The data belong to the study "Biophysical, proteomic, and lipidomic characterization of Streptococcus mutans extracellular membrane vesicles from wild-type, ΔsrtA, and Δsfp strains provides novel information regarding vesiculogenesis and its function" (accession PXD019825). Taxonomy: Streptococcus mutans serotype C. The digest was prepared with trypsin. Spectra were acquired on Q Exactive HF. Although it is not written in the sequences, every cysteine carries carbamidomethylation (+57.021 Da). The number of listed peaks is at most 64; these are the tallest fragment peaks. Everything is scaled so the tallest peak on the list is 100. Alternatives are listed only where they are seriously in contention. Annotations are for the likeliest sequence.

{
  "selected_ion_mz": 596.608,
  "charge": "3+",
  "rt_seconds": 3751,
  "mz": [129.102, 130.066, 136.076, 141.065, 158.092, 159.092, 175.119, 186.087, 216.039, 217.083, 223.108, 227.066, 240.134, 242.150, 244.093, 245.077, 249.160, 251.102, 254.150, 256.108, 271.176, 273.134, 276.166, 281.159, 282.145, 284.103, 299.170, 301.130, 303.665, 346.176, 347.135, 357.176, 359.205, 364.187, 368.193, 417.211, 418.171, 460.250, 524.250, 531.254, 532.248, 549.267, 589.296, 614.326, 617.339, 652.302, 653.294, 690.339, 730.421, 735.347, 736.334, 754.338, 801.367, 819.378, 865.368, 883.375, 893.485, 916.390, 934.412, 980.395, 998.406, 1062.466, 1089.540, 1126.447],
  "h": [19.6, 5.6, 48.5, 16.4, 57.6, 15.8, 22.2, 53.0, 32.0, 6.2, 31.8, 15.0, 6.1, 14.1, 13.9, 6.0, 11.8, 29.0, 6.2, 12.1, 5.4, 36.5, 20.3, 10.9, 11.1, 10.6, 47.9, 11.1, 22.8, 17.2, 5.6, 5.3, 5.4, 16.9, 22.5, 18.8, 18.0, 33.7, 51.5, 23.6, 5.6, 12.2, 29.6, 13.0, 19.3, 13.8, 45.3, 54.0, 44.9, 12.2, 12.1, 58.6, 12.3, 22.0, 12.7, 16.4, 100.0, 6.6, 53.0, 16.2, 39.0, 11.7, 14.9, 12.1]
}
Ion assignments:
- 136.076: imm. Y
- 158.092: a(2)
- 175.119: y(1)
- 186.087: b(2)
- 217.083: internal DE-CO
- 223.108: internal SY-CO
- 227.066: internal DE-H2O
- 242.150: internal LQ
- 244.093: internal QD
- 245.077: internal DE
- 251.102: internal SY
- 271.176: a(3)
- 276.166: y(2)
- 281.159: b(3)-H2O
- 282.145: b(3)-NH3
- 299.170: b(3)
- 346.176: internal ISY-H2O
- 357.176: internal LQD
- 359.205: y(3)-CH4SO
- 364.187: internal ISY
- 368.193: b(4)-H2O
- 460.250: y(4)-CH4SO
- 524.250: y(4)
- 531.254: b(5)-H2O
- 532.248: b(5)-NH3
- 549.267: b(5)
- 589.296: y(5)-CH4SO
- 653.294: y(5)
- 690.339: y(6)-CH4SO
- 736.334: y(6)-H2O
- 754.338: y(6)
- 819.378: y(7)-CH4SO
- 865.368: y(7)-H2O
- 883.375: y(7)
- 934.412: y(8)-CH4SO
- 980.395: y(8)-H2O
- 998.406: y(8)
- 1062.466: y(9)-CH4SO
Leading candidate: NAISYLQDETETM[Oxidation]TR
Reliability: near certain
Molecular formula: C73H118N20O30S | Theoretical neutral mass: 1786.8043 Da | Share of listed intensity explained: 66% | Order not fixed by the main ion series: N1-A2, S4-Y5, L6-Q7, T12-M13